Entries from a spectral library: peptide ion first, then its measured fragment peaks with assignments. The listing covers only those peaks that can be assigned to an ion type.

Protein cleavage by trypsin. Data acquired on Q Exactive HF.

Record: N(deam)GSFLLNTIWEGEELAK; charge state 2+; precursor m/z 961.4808
- 201.123 = 20 <y2-NH3>
- 218.150 = 15 <y2>
- 235.107 = 13 <internal SF>
- 242.077 = 47 <b3-H2O>
- 260.087 = 20 <b3>
- 261.158 = 18 <internal FL>
- 331.232 = 14 <y3>
- 379.159 = 19 <a4>
- 389.146 = 85 <b4-H2O>
- 407.154 = 16 <b4>
- 460.275 = 21 <y4>
- 492.243 = 66 <a5>
- 502.229 = 21 <b5-H2O>
- 520.240 = 100 <b5>
- 633.320 = 11 <b6>
- 646.337 = 73 <y6>
- 775.379 = 52 <y7>
- 831.390 = 16 <b8-NH3>
- 943.455 = 14 <y8-H2O>
- 1074.530 = 54 <y9>
- 1175.586 = 56 <y10>
- 1271.619 = 17 <y11-H2O>
- 1289.627 = 100 <y11>
- 1402.709 = 74 <y12>
- 1515.788 = 18 <y13>
Certainty: 98%